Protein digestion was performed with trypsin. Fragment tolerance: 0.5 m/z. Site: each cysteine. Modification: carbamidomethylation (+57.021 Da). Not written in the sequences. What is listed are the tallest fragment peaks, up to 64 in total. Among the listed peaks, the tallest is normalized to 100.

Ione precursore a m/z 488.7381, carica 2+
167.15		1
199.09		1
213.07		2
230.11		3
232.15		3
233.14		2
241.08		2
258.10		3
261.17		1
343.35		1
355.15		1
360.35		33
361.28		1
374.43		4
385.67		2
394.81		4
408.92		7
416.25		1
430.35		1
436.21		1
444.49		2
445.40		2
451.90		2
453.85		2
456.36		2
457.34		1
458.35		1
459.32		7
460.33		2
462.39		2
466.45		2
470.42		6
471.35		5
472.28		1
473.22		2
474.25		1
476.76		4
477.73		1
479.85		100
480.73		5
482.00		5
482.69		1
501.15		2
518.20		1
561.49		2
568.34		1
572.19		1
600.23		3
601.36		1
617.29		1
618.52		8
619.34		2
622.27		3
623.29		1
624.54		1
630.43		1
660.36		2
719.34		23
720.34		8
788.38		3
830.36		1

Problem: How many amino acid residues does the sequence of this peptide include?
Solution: Residues: 8.

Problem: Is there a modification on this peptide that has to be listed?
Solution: None.

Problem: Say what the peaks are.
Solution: y2+ +GR at 232.15; y4+ +VQ at 459.32; y5+ +Y at 622.27; y6+ +P at 719.34; y7++ +P at 408.92; b2+ +CP at 258.10; y3+ or y6++ at 360.35; p-H2O++ at 479.85; y4+ M+1 at 460.33; y5+ M+1 at 623.29; y6+ M+1 at 720.34

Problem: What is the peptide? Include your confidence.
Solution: CPPYVQGR
Reliability: 0.99

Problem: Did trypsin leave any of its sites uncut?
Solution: No site was missed.

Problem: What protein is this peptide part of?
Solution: Uncharacterized protein (CGI_10013854, K1QZ53), residues 536 to 543 (other genes whose proteins hold it: 7).

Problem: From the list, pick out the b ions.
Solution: b2.

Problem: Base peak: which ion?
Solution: m/z 479.85 = p-H2O++; the whole peptide after loss of water.